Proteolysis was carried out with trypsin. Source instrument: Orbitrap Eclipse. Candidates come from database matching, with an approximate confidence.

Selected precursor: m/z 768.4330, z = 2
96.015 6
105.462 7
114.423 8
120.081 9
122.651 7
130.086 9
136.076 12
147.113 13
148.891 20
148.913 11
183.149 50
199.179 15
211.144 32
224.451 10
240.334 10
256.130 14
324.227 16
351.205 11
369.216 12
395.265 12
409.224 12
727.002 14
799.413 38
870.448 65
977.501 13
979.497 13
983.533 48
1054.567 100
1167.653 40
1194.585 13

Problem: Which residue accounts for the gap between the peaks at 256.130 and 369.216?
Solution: Subtraction gives 113.086, which matches the residue mass of leucine or isoleucine (L/I) (113.084).

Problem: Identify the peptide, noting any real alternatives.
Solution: SAPLIALANYIAYR, very strong, 99%

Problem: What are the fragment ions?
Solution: 136.076 is Y immonium; 183.149 is PL-CO internal; 211.144 is PL internal; 256.130 is b3+; 324.227 is PLI internal; 351.205 is b4-H2O+; 369.216 is b4+; 395.265 is APLI internal; 409.224 is y3+; 799.413 is y6+; 870.448 is y7+; 983.533 is y8+; 1054.567 is y9+; 1167.653 is y10+

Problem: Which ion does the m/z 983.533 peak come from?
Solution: The ion observed at m/z 983.533 is y8+. It represents the last 8 residues (LANYIAYR), charge 1+.

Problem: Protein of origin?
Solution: Geranylgeranyl diphosphate synthase (KIW84_042780, A0A9D4XGF5, Pisum sativum), residues 353 to 366.